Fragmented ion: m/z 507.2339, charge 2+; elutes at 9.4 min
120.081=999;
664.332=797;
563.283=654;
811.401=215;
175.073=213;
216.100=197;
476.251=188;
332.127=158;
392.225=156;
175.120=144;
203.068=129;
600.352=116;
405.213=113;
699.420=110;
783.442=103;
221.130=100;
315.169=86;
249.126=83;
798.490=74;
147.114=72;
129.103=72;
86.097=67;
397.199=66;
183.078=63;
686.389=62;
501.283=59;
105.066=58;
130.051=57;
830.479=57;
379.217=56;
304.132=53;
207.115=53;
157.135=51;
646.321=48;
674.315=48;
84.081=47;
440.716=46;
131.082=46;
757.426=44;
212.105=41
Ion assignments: F immonium 120.081 | a2 175.073 | y1 175.120 | b2 203.068 | internal FT-CO 221.130 | internal FT 249.126 | b3-H2O 332.127 | y7-H2O²⁺ 397.199 | y3 405.213 | y8-H2O²⁺ 440.716 | y4 476.251 | y5 563.283 | y6-H2O 646.321 | y6 664.332 | y7 811.401
Ranked matches:
* DSFTSATER: firm
Molecular formula: C41H64N12O18
Intensity explained: 68%
Bonds covered: 6 of 8
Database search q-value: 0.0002
Observed mass: 1012.453 Da
Residues the ladder does not order: D1-S2, T7-E8

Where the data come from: Derived from Saccharomyces cerevisiae. Freeze-dried yeast cells lysed in SDS buffer with heat and sonication, SP3 trypsin digestion; nanoflow C18 reversed-phase LC (26 min gradient) on Orbitrap Fusion, DDA, label-free (MaxQuant LFQ). The digestion used trypsin. Which fragmentation method? HCD.